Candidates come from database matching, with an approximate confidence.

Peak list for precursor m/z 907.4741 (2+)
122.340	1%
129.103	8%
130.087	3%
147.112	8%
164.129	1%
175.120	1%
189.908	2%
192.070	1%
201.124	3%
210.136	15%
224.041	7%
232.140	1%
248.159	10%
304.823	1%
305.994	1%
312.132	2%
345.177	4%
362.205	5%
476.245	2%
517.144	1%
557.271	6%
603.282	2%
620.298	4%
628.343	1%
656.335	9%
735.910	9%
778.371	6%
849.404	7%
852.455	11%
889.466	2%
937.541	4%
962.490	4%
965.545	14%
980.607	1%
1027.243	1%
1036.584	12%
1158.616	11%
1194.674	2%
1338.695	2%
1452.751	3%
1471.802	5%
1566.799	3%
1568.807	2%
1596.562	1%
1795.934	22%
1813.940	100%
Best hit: EVN(+0.98)GRVPVIAGTGSNNTK
Probability: 90%
Next best: none in contention
Elemental formula: C75H128N24O28
Theoretical neutral mass: 1812.9330 Da
Precursor error: +0.4 ppm
Intensity explained: 77%
Bonds covered: 11 of 17
Order not shown by the fragments: E1-N3, G4-R5, P7-V8, G11-T12, G13-S14
Marked peaks:
129.103 y(1)-H2O+
130.087 y(1)-NH3+
147.112 y(1)+
201.124 a(2)+
248.159 y(2)+
345.177 y(3)-NH3+
362.205 y(3)+
476.245 y(4)+
557.271 b(5)+
603.282 y(6)-NH3+
620.298 y(6)+
628.343 a(6)+
656.335 b(6)+
735.910 y(15)++
778.371 y(8)+
849.404 y(9)+
852.455 b(8)+
962.490 y(10)+
965.545 b(9)+
1036.584 b(10)+
1158.616 y(12)+
1338.695 b(14)+
1452.751 b(15)+
1566.799 b(16)+
1568.807 y(16)-NH3+
1813.940 precursor+

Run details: The sample comes from Bacillus subtilis subsp. subtilis str. 168. Digest: trypsin. Source instrument: Q Exactive.